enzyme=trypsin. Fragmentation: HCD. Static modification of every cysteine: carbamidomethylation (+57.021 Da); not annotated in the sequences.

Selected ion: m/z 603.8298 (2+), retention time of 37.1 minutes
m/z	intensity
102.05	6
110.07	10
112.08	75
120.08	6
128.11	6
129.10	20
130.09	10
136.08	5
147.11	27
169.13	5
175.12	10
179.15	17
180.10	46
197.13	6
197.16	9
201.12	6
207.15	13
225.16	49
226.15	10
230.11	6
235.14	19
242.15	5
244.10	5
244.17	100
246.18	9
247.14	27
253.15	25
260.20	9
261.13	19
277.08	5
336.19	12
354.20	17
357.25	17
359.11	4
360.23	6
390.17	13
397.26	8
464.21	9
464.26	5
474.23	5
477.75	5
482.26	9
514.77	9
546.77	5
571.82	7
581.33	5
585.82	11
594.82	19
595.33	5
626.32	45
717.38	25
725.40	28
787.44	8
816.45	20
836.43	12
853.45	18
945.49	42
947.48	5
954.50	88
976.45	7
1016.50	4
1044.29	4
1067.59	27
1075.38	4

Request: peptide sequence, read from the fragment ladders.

Precursor at m/z 603.8298 and 2+, hence neutral mass 1205.645 Da.

y ions read from the C-terminal end; the starting point is water plus a proton (19.018):
y1 147.11: +128.09 = K
y2 260.20: +113.09 = L/I
y3 397.26: +137.06 = H
y? 626.32: +229.06 = a gap consistent with D + N
y? 725.40: +99.08 = V
y? 853.45: +128.05 = Q
y? 954.50: +101.05 = T
y? 1067.59: +113.09 = L/I
Gap from the last y ion to MH+: 139.06 = P with the terminal +42.01

b ions, from the N-terminus, starting at a proton (1.007):
b? 253.15: +252.14 = a gap (residues unknown)
b? 354.20: +101.05 = T
b? 482.26: +128.06 = Q
b? 581.33: +99.07 = V

Together the steps give (+42.01)-PLTQV[229.06 Da]HLK, with each open stretch written as its mass. Read L as L or I.

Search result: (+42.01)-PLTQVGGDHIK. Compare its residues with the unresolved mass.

Gap 229.06 -> GGD (229.070)
Calculated mass 1205.640 Da; observed 1205.645 Da.

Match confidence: very strong
Fragment assignments: y(9)+ 954.50 | a(1)+ 112.08 | a(2)+ 225.16 | y(6)+ 626.32 | y(7)+ 725.40 | y(10)+ 1067.59 | y(1)+ 147.11 | b(2)+ 253.15 | y(1)-H2O+ 129.10 | b(2)-H2O+ 235.14 | precursor-H2O++ 594.82 | y(8)+ 853.45 | b(3)+ 354.20 | y(8)-NH3+ 836.43 | b(3)-H2O+ 336.19 | y(1)-NH3+ 130.09 | imm. H 110.07 | y(2)+ 260.20 | b(4)+ 482.26 | y(3)+ 397.26 | internal TQ 230.11 | b(9)++ 474.23 | y(9)++ 477.75 | b(5)+ 581.33